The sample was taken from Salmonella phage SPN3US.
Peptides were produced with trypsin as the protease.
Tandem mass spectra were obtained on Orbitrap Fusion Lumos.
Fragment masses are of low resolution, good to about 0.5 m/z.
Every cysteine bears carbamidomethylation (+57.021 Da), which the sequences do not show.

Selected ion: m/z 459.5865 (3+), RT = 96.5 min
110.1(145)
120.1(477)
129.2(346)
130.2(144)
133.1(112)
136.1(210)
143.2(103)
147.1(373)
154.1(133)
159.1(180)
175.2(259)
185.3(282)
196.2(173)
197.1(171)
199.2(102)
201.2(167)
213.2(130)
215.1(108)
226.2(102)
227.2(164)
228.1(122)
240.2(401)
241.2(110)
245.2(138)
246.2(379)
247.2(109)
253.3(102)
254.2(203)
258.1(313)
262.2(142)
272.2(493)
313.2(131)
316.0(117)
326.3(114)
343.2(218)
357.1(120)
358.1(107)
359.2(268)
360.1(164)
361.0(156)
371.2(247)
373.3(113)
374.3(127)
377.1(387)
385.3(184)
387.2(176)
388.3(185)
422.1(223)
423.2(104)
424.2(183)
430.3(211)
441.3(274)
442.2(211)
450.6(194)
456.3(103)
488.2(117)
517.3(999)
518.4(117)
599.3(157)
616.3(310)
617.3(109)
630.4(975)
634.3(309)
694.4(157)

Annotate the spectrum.
y5 517.3, y6 630.4, imm(F) 120.1, a3 377.1, y2 246.2, y1 147.1, y1-H2O 129.2, b2 258.1, b5-H2O or b11^2+ 616.3, b5 634.3, y3 359.2, y4 430.3, b3-H2O 387.2, b6^2+ 374.3, y5 13C 518.4, y6^2+ 316.0

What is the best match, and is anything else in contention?
EQFNDLISALVK - 99%

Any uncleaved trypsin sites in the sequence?
Zero missed sites.

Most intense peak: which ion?
The peak at m/z 517.3 is y5: the last 5 residues (SALVK), charge 1+.